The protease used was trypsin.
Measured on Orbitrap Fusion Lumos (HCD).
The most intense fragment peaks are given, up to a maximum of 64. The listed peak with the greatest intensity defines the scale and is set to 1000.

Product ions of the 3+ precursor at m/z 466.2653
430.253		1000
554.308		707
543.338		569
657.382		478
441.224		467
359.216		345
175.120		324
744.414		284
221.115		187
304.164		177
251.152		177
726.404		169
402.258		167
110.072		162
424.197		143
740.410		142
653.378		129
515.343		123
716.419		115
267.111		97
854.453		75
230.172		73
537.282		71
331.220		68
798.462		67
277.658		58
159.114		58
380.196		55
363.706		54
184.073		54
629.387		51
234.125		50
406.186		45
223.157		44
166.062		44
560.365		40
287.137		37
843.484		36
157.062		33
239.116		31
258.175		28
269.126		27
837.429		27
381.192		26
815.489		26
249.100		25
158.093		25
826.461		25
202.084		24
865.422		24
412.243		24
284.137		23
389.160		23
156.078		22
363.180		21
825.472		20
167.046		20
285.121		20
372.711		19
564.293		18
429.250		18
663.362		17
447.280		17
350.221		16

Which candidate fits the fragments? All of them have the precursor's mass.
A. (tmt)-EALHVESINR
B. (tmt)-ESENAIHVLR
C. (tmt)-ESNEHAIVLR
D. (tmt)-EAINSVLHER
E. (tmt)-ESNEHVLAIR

(D)

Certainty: confident
Peak assignments:
mz,ion
110.072,H immonium
158.093,y1-17
175.120,y1
184.073,internal NS-18
202.084,internal NS
221.115,y3^2
223.157,internal LH-28
230.172,cleaved tag
239.116,internal HE-28
249.100,internal HE-18
251.152,internal LH
267.111,internal HE
277.658,y4^2
287.137,y2-17
304.164,y2
331.220,a1
350.221,internal VLH
359.216,b1
380.196,internal LHE
402.258,a2
412.243,b2-18
424.197,y3-17
430.253,b2
441.224,y3
515.343,a3
537.282,y4-17
543.338,b3
554.308,y4
629.387,a4
653.378,y5
657.382,b4
716.419,a5
726.404,b5-18
740.410,y6
744.414,b5
815.489,a6
825.472,b6-18
826.461,b6-17
837.429,y7-17
843.484,b6
854.453,y7